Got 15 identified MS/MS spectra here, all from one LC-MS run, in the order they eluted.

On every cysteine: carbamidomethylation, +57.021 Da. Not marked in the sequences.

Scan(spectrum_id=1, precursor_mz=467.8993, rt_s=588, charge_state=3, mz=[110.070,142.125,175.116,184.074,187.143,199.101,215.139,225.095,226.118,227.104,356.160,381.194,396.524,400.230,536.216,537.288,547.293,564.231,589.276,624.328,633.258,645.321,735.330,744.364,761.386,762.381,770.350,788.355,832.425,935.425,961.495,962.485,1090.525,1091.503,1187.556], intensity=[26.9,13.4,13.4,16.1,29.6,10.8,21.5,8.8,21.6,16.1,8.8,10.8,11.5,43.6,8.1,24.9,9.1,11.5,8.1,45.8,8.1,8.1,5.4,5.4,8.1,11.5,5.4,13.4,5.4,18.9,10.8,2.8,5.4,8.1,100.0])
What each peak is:
175.116 y1 +R
400.230 y3 +PQ
537.288 y4 +H
624.328 y5 +S
761.386 y6 +H
381.194 y6(2+)
832.425 y7 +A
1187.556 y10 +PEE
396.524 y10(3+)
215.139 b2 +IT
744.364 y6-NH3
187.143 a2
226.118 internal-PQ
227.104 internal-PE
110.070 Imm-H
Likeliest peptide: ITPEEAHSHPQR [0.99]
Formula: C59H92N20O20
Cleavages seen: 7 of 11
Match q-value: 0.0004

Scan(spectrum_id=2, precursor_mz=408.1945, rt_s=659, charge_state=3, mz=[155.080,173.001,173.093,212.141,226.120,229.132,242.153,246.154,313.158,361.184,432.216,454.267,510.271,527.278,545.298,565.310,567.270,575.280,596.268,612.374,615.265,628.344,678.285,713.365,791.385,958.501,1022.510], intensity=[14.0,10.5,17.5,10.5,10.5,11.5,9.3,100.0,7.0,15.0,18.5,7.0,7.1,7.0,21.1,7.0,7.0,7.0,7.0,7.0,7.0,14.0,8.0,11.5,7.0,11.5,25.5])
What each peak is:
246.154 y2 +AR
361.184 y3 +D
432.216 y4 +A
545.298 y5 +L
1022.510 y9
678.285 b6
229.132 y2-NH3
567.270 y10-H2O(2+)
173.093 a2
Likeliest peptide: AESDKM(ox)LADAR [0.99]
Formula: C48H83N15O20S
Cleavages seen: 5 of 10
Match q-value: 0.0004

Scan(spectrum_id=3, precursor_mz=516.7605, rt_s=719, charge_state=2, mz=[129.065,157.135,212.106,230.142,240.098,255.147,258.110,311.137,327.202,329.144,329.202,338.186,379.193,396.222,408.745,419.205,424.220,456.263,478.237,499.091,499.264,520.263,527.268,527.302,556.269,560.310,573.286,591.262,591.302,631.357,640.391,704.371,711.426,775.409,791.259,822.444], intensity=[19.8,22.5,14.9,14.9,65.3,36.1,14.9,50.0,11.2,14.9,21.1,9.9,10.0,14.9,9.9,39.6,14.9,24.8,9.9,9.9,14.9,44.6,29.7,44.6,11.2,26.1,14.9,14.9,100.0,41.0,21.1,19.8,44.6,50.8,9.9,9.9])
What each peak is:
419.205 y3 +M(ox)PR
704.371 y6 +IAT
775.409 y7 +A
258.110 b2 +EQ
329.144 b3 +A
255.147 y2-NH3
573.286 y5-H2O
240.098 b2-H2O
311.137 b3-H2O
424.220 b4-H2O
Likeliest peptide: EQAIATM(ox)PR [0.99]
Formula: C42H73N13O15S
Cleavages seen: 3 of 8
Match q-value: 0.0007

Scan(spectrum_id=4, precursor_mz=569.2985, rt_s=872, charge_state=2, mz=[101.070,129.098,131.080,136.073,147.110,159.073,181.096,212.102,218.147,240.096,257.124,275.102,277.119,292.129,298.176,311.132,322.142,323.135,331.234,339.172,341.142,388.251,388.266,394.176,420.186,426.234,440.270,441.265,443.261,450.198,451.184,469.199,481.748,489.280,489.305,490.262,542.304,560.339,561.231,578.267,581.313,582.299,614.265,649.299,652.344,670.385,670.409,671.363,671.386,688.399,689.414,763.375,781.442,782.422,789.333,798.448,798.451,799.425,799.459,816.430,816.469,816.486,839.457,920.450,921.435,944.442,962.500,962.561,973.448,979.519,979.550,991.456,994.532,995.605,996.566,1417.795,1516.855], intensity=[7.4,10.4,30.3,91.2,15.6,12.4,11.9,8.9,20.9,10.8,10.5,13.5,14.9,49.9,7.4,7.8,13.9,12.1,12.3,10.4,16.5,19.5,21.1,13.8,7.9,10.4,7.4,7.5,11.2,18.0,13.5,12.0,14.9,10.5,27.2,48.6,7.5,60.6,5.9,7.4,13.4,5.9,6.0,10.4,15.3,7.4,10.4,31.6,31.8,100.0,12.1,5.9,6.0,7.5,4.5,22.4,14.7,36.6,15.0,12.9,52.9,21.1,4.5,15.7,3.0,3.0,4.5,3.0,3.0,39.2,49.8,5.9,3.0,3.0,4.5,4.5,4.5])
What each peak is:
218.147 y2 +AK
331.234 y3 +L
388.251 y4 +G
489.305 y5 +T
560.339 y6 +A
688.399 y7 +Q
816.469 y8 +Q
979.519 y9 +Y
490.262 y9(2+)
159.073 b2 +SA
322.142 b3 +Y
450.198 b4 +Q
578.267 b5 +Q
649.299 b6 +A
920.450 b9 +TGL
670.385 y7-H2O
671.363 y7-NH3
798.448 y8-H2O
799.425 y8-NH3
962.500 y9-NH3
481.748 y9-NH3(2+)
561.231 b5-NH3
131.080 a2
257.124 internal-QQ
292.129 internal-YQ
420.186 internal-YQQ
101.070 Imm-Q
136.073 Imm-Y
Likeliest peptide: SAYQQATGLAK [0.99]
Formula: C49H80N14O17
Cleavages seen: 8 of 10
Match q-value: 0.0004

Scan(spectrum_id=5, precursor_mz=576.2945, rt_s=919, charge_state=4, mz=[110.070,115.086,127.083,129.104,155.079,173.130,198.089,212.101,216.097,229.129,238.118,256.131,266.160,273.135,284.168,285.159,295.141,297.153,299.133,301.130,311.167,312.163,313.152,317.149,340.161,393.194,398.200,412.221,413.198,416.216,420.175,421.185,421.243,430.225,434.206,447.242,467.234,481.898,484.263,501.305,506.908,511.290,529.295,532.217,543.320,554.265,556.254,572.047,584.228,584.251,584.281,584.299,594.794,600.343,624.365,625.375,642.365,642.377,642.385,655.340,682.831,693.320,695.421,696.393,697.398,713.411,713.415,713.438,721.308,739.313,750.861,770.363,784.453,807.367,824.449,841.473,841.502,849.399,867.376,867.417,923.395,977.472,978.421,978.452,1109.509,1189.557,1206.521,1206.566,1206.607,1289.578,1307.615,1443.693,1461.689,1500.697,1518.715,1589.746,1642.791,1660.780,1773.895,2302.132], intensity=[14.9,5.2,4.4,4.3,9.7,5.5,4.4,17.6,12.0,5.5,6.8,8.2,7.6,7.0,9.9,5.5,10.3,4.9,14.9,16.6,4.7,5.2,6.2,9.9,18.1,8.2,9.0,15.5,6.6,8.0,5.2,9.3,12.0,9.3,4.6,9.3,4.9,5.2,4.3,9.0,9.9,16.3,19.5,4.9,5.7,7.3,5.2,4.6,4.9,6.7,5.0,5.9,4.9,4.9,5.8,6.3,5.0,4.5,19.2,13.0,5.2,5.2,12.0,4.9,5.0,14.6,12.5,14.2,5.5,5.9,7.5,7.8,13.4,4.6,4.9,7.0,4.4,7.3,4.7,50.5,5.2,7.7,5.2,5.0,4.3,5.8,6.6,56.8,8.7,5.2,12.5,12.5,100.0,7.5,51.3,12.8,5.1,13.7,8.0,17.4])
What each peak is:
284.168 y2 +HK
447.242 y3 +Y
584.299 y4 +H
655.340 y5 +A
770.363 y6 +D
867.417 y7 +P
434.206 y7(2+)
1109.509 y9 +NQ
1206.566 y10 +P
1307.615 y11 +T
682.831 y12(2+) +G
1461.689 y13 +P
1518.715 y14 +G
506.908 y14(3+)
1589.746 y15 +A
1660.780 y16 +A
554.265 y16(3+)
1773.895 y17 +I
416.216 b4
529.295 b5 +L
642.385 b6 +I
713.415 b7 +A
784.453 b8 +A
841.473 b9 +G
129.104 y1-H2O
266.160 y2-H2O
849.399 y7-H2O
977.472 y8-H2O
978.452 y8-NH3
1189.557 y10-NH3
1289.578 y11-H2O
1443.693 y13-H2O
1500.697 y14-H2O
750.861 y14-H2O(2+)
1642.791 y16-H2O
297.153 b3-H2O
398.200 b4-H2O
511.290 b5-H2O
624.365 b6-H2O
695.421 b7-H2O
696.393 b7-NH3
824.449 b9-NH3
173.130 a2
501.305 a5
572.047 precursor-NH3(4+)
198.089 internal-TN-H2O
212.101 internal-PN
216.097 internal-TN
238.118 internal-PGT-H2O
256.131 internal-PGT
273.135 internal-HY-CO
295.141 internal-TPN-H2O
301.130 internal-HY
313.152 internal-TPN
340.161 internal-PNQ
421.185 internal-PDAH
584.251 internal-PDAHY
721.308 internal-PDAHYH
110.070 Imm-H
Likeliest peptide: VTNTLIAAGPGTPNQPDAHYHK [0.99]
Formula: C101H156N30O32
Cleavages seen: 16 of 21
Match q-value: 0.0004

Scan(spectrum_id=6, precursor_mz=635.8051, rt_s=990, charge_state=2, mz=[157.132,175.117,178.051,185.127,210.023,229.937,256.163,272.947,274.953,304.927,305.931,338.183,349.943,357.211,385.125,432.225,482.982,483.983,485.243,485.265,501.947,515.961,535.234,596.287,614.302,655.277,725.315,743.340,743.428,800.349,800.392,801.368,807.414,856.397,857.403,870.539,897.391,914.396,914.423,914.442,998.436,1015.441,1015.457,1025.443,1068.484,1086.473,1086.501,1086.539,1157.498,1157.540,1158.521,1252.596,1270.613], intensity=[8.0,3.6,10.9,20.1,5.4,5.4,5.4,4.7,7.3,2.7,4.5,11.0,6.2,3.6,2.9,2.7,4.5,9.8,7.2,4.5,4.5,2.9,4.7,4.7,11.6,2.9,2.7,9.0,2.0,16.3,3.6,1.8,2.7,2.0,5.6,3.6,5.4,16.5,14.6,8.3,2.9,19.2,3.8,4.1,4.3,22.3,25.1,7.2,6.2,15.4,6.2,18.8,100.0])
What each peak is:
175.117 y1 +R
338.183 y2 +Y
485.243 y3 +F
614.302 y4 +E
743.340 y5 +E
800.349 y6 +G
914.396 y7 +N
1015.441 y8 +T
1086.473 y9 +A
1157.540 y10 +A
185.127 b2 +IA
256.163 b3 +A
357.211 b4 +T
596.287 y4-H2O
725.315 y5-H2O
998.436 y8-NH3
1068.484 y9-H2O
535.234 y9-NH3(2+)
157.132 a2
Likeliest peptide: IAATNGEEFYR [0.99]
Formula: C56H83N15O19
Cleavages seen: 10 of 10
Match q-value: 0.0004

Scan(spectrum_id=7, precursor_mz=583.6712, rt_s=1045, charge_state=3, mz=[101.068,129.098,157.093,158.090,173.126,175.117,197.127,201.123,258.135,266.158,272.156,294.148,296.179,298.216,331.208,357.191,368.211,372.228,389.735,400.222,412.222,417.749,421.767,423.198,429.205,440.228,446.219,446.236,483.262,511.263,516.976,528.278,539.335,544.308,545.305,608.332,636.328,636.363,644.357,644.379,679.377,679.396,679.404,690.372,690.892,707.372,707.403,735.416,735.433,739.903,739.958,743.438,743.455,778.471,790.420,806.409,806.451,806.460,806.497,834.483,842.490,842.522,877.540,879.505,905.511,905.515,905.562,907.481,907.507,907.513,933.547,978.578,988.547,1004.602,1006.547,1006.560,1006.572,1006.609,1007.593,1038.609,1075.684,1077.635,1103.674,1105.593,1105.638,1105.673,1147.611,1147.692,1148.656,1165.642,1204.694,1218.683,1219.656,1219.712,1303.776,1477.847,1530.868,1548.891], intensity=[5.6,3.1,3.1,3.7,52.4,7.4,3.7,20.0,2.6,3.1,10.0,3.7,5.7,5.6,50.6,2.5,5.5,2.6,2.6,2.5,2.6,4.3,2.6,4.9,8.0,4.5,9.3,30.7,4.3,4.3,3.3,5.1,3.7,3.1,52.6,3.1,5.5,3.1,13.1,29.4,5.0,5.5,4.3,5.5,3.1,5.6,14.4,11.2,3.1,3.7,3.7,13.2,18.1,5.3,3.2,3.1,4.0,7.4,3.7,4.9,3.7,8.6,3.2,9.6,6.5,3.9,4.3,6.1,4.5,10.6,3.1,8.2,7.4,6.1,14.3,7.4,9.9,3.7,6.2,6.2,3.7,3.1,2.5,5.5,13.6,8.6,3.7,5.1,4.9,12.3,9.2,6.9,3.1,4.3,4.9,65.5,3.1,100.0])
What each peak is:
175.117 y1 +R
331.208 y3 +GV
446.236 y4 +D
545.305 y5 +V
644.379 y6 +V
743.438 y7 +V
372.228 y7(2+)
842.522 y8 +V
421.767 y8(2+)
690.892 y13(2+)
1477.847 y14 +P
1548.891 y15 +A
201.123 b2 +TV
272.156 b3 +A
907.507 b9
1006.572 b10 +V
1105.638 b11 +V
1204.694 b12 +V
1303.776 b13 +V
158.090 y1-NH3
429.205 y4-NH3
528.278 y5-NH3
1530.868 y15-H2O
790.420 b8-H2O
988.547 b10-H2O
544.308 b11-H2O(2+)
173.126 a2
879.505 a9
978.578 a10
197.127 internal-PV
440.228 internal-PGRE
Likeliest peptide: TVAPGREPVVVVVDGVR [0.99]
Formula: C77H133N23O23
Cleavages seen: 10 of 16
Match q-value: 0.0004

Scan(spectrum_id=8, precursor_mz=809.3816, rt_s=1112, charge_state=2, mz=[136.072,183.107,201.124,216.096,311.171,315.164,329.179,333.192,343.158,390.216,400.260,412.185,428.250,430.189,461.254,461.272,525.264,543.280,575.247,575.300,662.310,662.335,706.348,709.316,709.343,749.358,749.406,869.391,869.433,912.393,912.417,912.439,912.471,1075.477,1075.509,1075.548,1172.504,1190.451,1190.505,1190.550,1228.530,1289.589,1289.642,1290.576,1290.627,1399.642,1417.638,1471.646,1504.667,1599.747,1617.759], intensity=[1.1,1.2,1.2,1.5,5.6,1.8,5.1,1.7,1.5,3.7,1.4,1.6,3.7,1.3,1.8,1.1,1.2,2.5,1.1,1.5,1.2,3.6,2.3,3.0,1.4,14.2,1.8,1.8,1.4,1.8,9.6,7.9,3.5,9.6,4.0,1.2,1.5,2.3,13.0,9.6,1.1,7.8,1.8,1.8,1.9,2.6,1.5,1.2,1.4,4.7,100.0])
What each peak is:
333.192 y2 +WK
390.216 y3 +G
461.254 y4 +A
575.300 y5 +N
662.335 y6 +S
749.358 y7 +S
912.417 y8 +Y
1075.477 y9 +Y
1190.505 y10 +D
1289.589 y11 +V
1417.638 y12 +Q
709.316 y12(2+)
1504.667 y13 +S
201.124 b2 +IS
329.179 b3 +Q
428.250 b4 +V
543.280 b5 +D
706.348 b6 +Y
869.391 b7 +Y
1228.530 b11
1471.646 b13 +GW
1172.504 y10-H2O
1399.642 y12-H2O
311.171 b3-H2O
525.264 b5-H2O
1617.759 precursor
315.164 internal-SQV
343.158 internal-QVD
Likeliest peptide: ISQVDYYSSNAGWK [0.99]
Formula: C73H104N18O24
Cleavages seen: 13 of 13
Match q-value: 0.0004

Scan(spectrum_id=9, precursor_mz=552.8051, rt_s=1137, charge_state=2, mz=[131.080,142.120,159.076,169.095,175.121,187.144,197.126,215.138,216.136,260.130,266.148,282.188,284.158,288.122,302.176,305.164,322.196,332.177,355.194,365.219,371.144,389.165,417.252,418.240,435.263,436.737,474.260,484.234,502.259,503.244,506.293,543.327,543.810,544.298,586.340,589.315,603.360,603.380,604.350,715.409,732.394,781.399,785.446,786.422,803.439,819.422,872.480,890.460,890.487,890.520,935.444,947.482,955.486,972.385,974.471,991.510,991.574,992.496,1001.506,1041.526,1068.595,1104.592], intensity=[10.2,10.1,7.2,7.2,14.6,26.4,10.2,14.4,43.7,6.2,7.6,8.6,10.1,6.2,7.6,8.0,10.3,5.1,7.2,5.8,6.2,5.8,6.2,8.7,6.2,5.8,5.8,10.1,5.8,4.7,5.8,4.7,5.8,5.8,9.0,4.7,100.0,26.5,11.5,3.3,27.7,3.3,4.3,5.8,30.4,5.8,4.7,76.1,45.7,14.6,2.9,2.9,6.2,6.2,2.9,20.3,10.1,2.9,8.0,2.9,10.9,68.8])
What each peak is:
175.121 y1 +R
435.263 y3 +LF
603.360 y5 +PA
732.394 y6 +E
803.439 y7 +A
890.460 y8 +S
991.510 y9 +T
215.138 b2 +LT
302.176 b3 +S
502.259 b5 +AE
305.164 y2-NH3
418.240 y3-NH3
586.340 y5-NH3
785.446 y7-H2O
786.422 y7-NH3
436.737 y8-H2O(2+)
197.126 b2-H2O
284.158 b3-H2O
355.194 b4-H2O
484.234 b5-H2O
187.144 a2
543.810 precursor-H2O(2+)
544.298 precursor-NH3(2+)
131.080 internal-SA-CO
159.076 internal-SA
169.095 internal-PA
389.165 internal-TSAE
Likeliest peptide: LTSAEPALFR [0.99]
Formula: C50H81N13O15
Cleavages seen: 7 of 9
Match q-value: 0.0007

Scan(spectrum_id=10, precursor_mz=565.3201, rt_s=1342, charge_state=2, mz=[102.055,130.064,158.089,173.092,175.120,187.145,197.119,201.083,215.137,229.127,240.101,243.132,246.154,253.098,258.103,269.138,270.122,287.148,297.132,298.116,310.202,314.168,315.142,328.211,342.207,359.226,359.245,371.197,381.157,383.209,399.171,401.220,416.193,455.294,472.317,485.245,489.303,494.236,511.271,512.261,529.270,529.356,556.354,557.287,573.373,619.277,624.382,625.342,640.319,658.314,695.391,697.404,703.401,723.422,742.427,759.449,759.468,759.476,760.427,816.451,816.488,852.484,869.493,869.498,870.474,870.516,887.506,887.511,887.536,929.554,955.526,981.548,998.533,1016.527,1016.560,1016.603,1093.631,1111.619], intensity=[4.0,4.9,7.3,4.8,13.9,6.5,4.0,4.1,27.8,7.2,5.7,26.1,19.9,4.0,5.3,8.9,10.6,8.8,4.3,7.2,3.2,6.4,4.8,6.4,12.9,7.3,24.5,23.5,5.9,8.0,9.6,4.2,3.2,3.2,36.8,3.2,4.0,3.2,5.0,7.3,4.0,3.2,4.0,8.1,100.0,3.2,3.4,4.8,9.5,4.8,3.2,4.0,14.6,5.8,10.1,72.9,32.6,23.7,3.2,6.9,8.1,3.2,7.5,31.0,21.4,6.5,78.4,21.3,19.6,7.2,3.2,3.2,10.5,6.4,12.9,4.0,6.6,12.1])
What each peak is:
175.120 y1 +R
246.154 y2 +A
359.245 y3 +L
472.317 y4 +L
573.373 y5 +T
759.449 y6 +W
887.511 y7 +Q
1016.560 y8 +E
243.132 b2 +LE
371.197 b3 +Q
658.314 b5 +WT
955.526 b8 +LLA
158.089 y1-NH3
229.127 y2-NH3
342.207 y3-NH3
455.294 y4-NH3
556.354 y5-NH3
742.427 y6-NH3
869.498 y7-H2O
870.474 y7-NH3
998.533 y8-H2O
640.319 b5-H2O
215.137 a2
383.209 internal-WTL-H2O
401.220 internal-WTL
416.193 internal-QWT
102.055 Imm-E
Likeliest peptide: LEQWTLLAR [0.99]
Formula: C52H84N14O14
Cleavages seen: 8 of 8
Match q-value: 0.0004

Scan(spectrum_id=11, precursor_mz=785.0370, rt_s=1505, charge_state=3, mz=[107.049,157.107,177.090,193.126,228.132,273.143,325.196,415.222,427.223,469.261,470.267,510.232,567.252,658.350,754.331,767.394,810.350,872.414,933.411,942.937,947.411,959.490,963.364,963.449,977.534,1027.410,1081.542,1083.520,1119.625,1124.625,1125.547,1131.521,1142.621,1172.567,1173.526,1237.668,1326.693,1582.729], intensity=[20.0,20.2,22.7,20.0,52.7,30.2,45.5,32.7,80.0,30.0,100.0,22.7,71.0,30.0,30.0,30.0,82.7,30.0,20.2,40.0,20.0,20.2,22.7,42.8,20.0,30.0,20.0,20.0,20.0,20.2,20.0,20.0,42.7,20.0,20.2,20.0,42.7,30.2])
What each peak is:
510.232 y4
567.252 y5 +G
810.350 y7 +GW
1027.410 y9 +GC
1582.729 y14
228.132 b2 +LN
470.267 b4 +LE
872.414 b8
1326.693 b12
157.107 y1-H2O
933.411 y17-H2O(2+)
754.331 b7-NH3
1081.542 b10-NH3
Likeliest peptide: LNLEPGM(ox)TLLDIGCGWGSTM(ox)R [0.90]
Formula: C99H161N27O33S3
Cleavages seen: 8 of 20
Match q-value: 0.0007

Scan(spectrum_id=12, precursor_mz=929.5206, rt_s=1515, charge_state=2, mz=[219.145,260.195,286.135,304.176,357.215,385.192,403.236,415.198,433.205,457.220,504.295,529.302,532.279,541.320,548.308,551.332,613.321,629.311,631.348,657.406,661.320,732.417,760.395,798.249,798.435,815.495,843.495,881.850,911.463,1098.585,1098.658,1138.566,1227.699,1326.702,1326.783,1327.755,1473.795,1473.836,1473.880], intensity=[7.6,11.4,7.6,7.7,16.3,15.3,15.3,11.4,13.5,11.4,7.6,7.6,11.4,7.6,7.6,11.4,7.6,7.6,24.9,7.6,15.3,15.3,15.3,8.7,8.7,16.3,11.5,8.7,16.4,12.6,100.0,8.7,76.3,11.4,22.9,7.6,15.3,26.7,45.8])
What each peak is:
260.195 y2 +LK
1098.658 y12
1227.699 y13 +E
1473.836 y15 +FV
532.279 b5
631.348 b6 +V
760.395 b7 +E
541.320 y12-NH3(2+)
403.236 internal-GVFV
Likeliest peptide: VEGVFVEPASAASIAGLLK [0.90]
Formula: C85H140N20O26
Cleavages seen: 5 of 18
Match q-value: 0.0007

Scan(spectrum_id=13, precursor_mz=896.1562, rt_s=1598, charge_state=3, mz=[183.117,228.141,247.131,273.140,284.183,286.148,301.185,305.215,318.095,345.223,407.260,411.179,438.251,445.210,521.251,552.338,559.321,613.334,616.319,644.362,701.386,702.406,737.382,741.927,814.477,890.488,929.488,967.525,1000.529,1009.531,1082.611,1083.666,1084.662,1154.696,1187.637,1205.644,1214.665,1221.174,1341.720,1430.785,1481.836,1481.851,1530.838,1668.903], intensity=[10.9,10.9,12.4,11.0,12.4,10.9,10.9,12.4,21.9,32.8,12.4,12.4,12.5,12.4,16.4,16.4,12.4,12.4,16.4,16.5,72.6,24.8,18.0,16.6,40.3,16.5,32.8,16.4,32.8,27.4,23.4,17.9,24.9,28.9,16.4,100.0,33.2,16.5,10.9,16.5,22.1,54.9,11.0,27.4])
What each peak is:
345.223 y3 +VAR
644.362 y6 +ELG
701.386 y7 +G
814.477 y8 +L
929.488 y9 +D
1000.529 y10 +A
1214.665 y12 +TI
1481.836 y15 +PGL
1009.531 b9
1205.644 b11 +PV
1221.174 y24-H2O(2+)
1187.637 b11-H2O
1341.720 b13-H2O
1668.903 b16-H2O
890.488 precursor-NH3(3+)
407.260 internal-LPVP
Likeliest peptide: NIPCPVNTLPVPGLTIADLGELGVAR [0.90]
Formula: C119H200N32O36S
Cleavages seen: 9 of 25
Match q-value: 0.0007

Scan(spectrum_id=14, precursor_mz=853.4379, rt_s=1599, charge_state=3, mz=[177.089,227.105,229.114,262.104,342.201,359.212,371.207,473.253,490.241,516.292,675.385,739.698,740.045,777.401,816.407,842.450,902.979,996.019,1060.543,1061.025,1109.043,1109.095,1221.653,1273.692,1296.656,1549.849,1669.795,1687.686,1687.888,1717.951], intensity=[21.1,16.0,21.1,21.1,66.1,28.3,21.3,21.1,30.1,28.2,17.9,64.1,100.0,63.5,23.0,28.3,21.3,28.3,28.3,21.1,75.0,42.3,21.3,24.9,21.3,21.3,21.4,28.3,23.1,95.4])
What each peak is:
842.450 y7
1273.692 y11
1549.849 y13 +YL
1717.951 y15 +PA
902.979 y16(2+) +S
996.019 y18(2+) +DA
1060.543 y19(2+) +E
1109.043 y20(2+) +P
342.201 b3 +LDL
Likeliest peptide: LDLPEDASPAYLGFNLFQHAIAR [0.90]
Formula: C118H176N30O34
Cleavages seen: 8 of 22
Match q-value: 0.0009

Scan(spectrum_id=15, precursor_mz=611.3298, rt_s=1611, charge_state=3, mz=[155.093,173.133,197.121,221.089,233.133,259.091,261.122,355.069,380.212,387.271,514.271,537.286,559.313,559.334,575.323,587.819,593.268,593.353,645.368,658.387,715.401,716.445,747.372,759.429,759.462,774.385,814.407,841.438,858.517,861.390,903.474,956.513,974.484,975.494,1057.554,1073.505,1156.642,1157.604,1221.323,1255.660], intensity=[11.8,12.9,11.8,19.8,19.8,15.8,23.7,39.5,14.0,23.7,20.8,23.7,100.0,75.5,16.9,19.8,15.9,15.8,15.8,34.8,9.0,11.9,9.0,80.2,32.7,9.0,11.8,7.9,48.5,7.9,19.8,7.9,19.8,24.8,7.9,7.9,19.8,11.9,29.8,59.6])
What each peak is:
387.271 y3 +LVR
559.313 y5 +GD
658.387 y6 +V
759.429 y7 +T
858.517 y8 +V
261.122 b2 +M(ox)L
645.368 b6
974.484 b9 +EEA
514.271 b5-H2O
1255.660 b12-H2O
233.133 a2
259.091 internal-EE
Likeliest peptide: M(ox)LASLIEEAVTVGDLVR [0.90]
Formula: C79H138N20O27S
Cleavages seen: 7 of 16
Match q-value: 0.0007

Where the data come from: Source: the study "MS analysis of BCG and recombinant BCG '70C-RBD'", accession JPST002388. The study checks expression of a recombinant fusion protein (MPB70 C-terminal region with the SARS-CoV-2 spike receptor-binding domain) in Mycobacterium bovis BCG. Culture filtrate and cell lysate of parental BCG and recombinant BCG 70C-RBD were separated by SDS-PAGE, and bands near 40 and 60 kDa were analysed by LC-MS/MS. Experimental condition: organism: Mycobacterium bovis BCG; medium: Sauton medium; extract: SDS-PAGE gel band, in-gel trypsin digest. Enzymatic digestion was performed using trypsin. Instrument: TripleTOF 5600.